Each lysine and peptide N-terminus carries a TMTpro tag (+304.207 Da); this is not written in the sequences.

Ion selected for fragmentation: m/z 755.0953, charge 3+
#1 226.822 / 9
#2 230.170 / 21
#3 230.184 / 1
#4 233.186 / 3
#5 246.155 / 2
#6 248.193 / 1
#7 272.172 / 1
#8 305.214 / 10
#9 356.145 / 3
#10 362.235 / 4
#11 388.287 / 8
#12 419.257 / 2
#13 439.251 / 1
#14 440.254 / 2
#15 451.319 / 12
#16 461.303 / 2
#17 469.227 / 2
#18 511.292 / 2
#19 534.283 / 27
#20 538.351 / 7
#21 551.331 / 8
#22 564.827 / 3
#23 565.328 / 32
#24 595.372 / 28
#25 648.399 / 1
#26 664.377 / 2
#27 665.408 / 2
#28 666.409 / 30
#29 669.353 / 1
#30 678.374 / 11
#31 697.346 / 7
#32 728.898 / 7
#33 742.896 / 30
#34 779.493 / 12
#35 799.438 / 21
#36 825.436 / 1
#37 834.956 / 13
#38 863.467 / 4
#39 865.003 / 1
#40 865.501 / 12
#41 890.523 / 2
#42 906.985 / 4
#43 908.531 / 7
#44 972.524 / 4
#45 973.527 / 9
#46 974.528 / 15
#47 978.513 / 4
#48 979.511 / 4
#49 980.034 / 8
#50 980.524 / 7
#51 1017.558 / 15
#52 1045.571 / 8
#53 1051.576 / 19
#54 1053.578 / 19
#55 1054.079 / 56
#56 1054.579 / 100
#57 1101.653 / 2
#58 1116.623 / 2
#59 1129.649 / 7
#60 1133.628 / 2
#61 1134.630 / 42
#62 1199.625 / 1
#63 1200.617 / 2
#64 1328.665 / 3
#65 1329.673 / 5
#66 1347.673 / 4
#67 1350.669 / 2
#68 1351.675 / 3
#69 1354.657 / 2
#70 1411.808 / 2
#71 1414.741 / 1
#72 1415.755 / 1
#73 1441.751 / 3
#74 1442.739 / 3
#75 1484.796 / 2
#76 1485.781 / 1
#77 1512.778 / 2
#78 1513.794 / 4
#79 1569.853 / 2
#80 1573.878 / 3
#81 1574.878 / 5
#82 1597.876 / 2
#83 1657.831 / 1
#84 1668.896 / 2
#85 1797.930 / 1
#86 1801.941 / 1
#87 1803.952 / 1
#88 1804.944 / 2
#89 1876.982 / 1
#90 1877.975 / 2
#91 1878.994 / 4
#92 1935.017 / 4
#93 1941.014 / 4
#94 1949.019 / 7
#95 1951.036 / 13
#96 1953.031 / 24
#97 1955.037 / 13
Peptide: GGDYKPEEIAGSK
Est. probability: 99%
Modifications: only the fixed ones
Molecular formula: C82[13C]21H166N18[15N]6O31
Bond coverage: 11 of 12
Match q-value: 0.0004
Precursor neutral mass: 2262.264 Da
Labelled peaks:
* 305.21 = tag ion
* 356.15 = internal-PEE
* 362.24 = b1
* 419.26 = b2
* 451.32 = y1
* 469.23 = internal-PEEI
* 534.28 = b3
* 538.35 = y2
* 565.33 = b5^2+
* 595.37 = y3
* 648.40 = y4-H2O
* 666.41 = y4
* 669.35 = a4
* 678.37 = b7^2+
* 697.35 = b4
* 742.90 = b8^2+
* 779.49 = y5
* 799.44 = b9^2+
* 834.96 = b10^2+
* 863.47 = b11^2+
* 865.50 = y10^2+
* 890.52 = y6-H2O
* 906.99 = b12^2+
* 908.53 = y6
* 1101.65 = a5
* 1116.62 = y8-H2O
* 1129.65 = b5
* 1134.63 = y8
* 1484.80 = b8
* 1597.88 = b9
* 1668.90 = b10

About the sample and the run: Protease: trypsin. The measurements were made on Orbitrap Fusion Lumos.